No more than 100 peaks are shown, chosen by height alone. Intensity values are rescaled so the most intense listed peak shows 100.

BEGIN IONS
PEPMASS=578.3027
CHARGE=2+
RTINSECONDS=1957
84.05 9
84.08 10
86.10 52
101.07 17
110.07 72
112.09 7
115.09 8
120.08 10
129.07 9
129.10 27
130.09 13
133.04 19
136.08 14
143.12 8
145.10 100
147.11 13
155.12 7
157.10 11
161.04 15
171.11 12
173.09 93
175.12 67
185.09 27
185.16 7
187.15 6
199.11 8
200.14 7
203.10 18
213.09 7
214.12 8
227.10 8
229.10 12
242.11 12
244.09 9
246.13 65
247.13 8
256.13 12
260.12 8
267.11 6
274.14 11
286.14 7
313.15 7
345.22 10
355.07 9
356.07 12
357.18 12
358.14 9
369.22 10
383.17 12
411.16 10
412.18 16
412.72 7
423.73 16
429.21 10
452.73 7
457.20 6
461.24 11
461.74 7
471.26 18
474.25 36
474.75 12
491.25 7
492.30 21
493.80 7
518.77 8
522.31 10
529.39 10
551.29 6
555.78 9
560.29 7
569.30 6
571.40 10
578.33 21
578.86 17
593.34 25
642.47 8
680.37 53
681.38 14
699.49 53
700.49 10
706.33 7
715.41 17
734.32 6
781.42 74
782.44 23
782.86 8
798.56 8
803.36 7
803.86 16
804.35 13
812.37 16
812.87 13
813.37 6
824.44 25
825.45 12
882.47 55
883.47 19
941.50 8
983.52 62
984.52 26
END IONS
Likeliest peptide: TATTTSTFGLR
Posterior probability: 0.99
Modified residues: none
Monoisotopic mass: 1154.5932 Da
Explained intensity: 41%
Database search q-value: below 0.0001
Protein match: Uncharacterized protein (FRAAL1793, Q0RPT4)
Organism: Frankia alni
Observed mass: 1154.591 Da
Residues whose order the peaks leave open: T1-A2, G9-L10
Peak labels: 175.12 [y1], 345.22 [y3], 492.30 [y4], 593.34 [y5], 680.37 [y6], 781.42 [y7], 882.47 [y8], 983.52 [y9], 173.09 [b2], 274.14 [b3], 518.77 [y10-H2O++], 256.13 [b3-H2O], 357.18 [b4-H2O], 145.10 [a2], 569.30 [prec-H2O++], 86.10 [immonium L/I], 112.09 [immonium R-NH3], 120.08 [immonium F], 681.38 [y6 isotope], 883.47 [y8 isotope], 984.52 [y9 isotope]

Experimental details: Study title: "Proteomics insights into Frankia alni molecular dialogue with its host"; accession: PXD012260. Sample organism: Frankia alni ACN14a. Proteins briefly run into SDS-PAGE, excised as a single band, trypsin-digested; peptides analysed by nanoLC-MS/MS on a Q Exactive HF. The protease used was trypsin.